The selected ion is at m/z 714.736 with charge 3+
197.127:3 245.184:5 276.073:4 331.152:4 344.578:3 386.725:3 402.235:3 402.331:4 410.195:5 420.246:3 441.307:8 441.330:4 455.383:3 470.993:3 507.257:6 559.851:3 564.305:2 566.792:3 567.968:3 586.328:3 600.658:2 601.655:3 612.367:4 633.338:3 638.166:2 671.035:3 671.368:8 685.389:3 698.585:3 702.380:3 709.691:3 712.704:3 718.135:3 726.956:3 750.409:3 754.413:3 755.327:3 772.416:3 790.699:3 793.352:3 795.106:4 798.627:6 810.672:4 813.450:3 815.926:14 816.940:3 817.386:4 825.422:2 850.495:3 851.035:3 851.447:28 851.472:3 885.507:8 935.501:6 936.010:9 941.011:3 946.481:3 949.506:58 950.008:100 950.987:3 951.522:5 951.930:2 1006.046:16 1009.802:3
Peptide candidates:
  SVSKPSVSIPMVRMMAPVLI (confidence 99%)
Modified residues: none
Chemical formula: C95H168N24O25S3
Calculated mass: 2141.1775 Da
Intensity explained: 59%
Bonds covered: 9 of 19
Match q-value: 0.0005
Protein match: CMRF35-like molecule 9 (Cd300lg, Q1ERP8)
Protein positions: 192-211
Protein's organism: Mus musculus
Observed mass: 2141.186 Da
Order taken from the database: S1-K4, P5-V7, P10-M14, P17-V18
Assigned peaks:
  245.184 y2
  402.235 b4
  441.307 y4
  685.389 b7
  750.409 b14(2+)
  754.413 b8-18
  772.416 b8
  813.450 y15-18(2+)
  815.926 b15(2+)
  851.447 b16(2+)
  885.507 b9
  949.506 b18(2+)
  950.008 b18(2+)+i
  1006.046 b19(2+)

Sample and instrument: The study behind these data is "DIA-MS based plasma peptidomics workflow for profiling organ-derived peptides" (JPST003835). Taxon: Mus musculus. Experimental condition: material: plasma; extract: endogenous peptide extract. The peptides were not produced by a protease digestion step. Spectra were acquired on timsTOF HT.